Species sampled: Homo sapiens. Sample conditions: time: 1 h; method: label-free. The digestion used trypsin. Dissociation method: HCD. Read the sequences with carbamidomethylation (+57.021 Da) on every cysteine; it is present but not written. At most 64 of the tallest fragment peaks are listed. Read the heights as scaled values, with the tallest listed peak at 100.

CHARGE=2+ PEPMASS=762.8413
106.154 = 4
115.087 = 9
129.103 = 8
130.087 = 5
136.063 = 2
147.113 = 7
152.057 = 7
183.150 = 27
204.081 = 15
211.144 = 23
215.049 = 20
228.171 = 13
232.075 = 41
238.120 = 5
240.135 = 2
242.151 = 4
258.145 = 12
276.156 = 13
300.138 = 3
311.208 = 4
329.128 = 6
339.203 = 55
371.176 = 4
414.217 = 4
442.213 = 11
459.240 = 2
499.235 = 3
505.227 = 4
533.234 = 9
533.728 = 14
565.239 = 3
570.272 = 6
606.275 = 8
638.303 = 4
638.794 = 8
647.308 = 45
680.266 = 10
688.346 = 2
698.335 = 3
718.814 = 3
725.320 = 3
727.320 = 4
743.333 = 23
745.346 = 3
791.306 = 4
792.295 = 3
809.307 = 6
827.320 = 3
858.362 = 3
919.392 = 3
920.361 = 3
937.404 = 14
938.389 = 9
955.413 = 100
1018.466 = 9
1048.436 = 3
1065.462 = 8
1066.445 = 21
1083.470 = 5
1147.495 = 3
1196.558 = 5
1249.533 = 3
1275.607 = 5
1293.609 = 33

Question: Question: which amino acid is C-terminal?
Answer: The residue is lysine (K).

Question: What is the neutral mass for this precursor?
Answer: M = (m/z − 1.00728) × 2 = 1523.668 Da.

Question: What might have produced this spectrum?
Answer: ACPLQPDHTNDEK
Match probability: 0.99

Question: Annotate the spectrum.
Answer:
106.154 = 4 [unassigned]
115.087 = 9 [unassigned]
129.103 = 8 [y1-H2O]
130.087 = 5 [y1-NH3]
136.063 = 2 [unassigned]
147.113 = 7 [y1]
152.057 = 7 [unassigned]
183.150 = 27 [PL-CO internal]
204.081 = 15 [a2]
211.144 = 23 [PL internal]
215.049 = 20 [unassigned]
228.171 = 13 [unassigned]
232.075 = 41 [b2]
238.120 = 5 [unassigned]
240.135 = 2 [unassigned]
242.151 = 4 [LQ internal]
258.145 = 12 [y2-H2O]
276.156 = 13 [y2]
300.138 = 3 [unassigned]
311.208 = 4 [unassigned]
329.128 = 6 [b3]
339.203 = 55 [PLQ internal]
371.176 = 4 [CPL internal]
414.217 = 4 [a4]
442.213 = 11 [b4]
459.240 = 2 [unassigned]
499.235 = 3 [CPLQ internal]
505.227 = 4 [y4]
533.234 = 9 [y9-H2O++]
533.728 = 14 [y9-NH3++]
565.239 = 3 [PDHTN internal]
570.272 = 6 [b5]
606.275 = 8 [y5]
638.303 = 4 [y11-H2O++]
638.794 = 8 [y11-NH3++]
647.308 = 45 [y11++]
680.266 = 10 [PDHTND internal]
688.346 = 2 [PLQPDH internal]
698.335 = 3 [unassigned]
718.814 = 3 [y12-NH3++]
725.320 = 3 [y6-H2O]
727.320 = 4 [y12++]
743.333 = 23 [y6]
745.346 = 3 [unassigned]
791.306 = 4 [unassigned]
792.295 = 3 [unassigned]
809.307 = 6 [unassigned]
827.320 = 3 [unassigned]
858.362 = 3 [y7]
919.392 = 3 [unassigned]
920.361 = 3 [unassigned]
937.404 = 14 [y8-H2O]
938.389 = 9 [y8-NH3]
955.413 = 100 [y8]
1018.466 = 9 [unassigned]
1048.436 = 3 [unassigned]
1065.462 = 8 [y9-H2O]
1066.445 = 21 [y9-NH3]
1083.470 = 5 [y9]
1147.495 = 3 [unassigned]
1196.558 = 5 [y10]
1249.533 = 3 [b11]
1275.607 = 5 [y11-H2O]
1293.609 = 33 [y11]

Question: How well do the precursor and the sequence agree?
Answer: Calculated m/z 762.8410 implies an error of +0.4 ppm.

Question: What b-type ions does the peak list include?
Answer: b2, b3, b4, b5 and b11.

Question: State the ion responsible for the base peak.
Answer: Ion: y8. m/z: 955.413. Corresponds to the last 8 residues (PDHTNDEK), charge 1+.